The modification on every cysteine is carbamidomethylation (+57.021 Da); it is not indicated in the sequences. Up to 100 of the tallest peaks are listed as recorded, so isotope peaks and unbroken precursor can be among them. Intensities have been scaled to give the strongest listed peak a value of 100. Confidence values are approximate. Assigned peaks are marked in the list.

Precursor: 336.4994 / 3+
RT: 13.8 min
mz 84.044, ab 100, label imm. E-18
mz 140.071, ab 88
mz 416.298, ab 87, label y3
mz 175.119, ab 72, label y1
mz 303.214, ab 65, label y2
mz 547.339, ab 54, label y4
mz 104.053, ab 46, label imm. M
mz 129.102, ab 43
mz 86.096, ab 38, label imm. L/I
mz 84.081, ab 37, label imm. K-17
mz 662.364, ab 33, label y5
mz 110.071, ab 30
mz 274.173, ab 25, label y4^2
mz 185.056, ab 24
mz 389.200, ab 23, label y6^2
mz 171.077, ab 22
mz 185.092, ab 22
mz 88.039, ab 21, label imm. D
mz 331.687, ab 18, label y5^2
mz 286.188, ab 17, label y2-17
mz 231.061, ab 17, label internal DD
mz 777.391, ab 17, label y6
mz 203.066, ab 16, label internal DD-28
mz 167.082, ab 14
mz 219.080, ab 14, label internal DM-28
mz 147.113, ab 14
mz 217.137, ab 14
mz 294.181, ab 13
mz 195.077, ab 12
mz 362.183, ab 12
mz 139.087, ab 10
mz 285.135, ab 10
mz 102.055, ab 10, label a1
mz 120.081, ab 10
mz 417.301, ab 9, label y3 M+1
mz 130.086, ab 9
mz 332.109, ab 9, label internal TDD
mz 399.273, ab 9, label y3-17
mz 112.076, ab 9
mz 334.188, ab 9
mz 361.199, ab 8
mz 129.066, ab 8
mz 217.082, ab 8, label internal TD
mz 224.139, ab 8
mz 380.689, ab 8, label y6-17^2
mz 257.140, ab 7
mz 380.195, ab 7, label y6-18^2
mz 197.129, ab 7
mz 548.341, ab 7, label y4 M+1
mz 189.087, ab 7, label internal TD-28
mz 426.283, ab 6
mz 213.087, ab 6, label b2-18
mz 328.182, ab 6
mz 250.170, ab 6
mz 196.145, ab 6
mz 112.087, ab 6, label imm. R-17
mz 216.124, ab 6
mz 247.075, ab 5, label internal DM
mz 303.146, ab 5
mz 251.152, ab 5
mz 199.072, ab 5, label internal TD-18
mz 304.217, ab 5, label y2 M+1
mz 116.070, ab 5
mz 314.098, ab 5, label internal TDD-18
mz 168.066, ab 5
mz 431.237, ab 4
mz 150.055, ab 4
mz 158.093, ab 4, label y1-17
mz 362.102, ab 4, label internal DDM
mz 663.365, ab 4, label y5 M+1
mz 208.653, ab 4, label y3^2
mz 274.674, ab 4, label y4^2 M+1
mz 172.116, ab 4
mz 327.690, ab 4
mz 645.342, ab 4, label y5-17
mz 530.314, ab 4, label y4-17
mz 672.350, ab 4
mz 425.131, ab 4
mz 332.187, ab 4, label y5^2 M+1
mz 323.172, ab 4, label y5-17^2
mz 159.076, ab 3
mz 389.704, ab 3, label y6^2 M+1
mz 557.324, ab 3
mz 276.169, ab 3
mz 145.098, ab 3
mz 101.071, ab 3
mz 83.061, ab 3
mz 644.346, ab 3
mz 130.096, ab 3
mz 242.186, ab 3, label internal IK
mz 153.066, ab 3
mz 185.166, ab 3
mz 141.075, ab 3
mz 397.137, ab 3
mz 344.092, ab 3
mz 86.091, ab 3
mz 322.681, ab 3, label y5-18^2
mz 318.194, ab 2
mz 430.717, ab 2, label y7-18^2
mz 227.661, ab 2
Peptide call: ETDDMIKR (prob. 99%)
Molecular formula: C40H70N12O16S
Monoisotopic mass: 1006.4753 Da
Precursor mass error: +1.0 ppm
Cleavages seen: 6 of 7

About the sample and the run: The sample analysed here came from Toxoplasma gondii ME49. The sample: strain: ME49; extract: in-gel tryptic digest. Digestion protease: trypsin. Source instrument: Orbitrap Eclipse.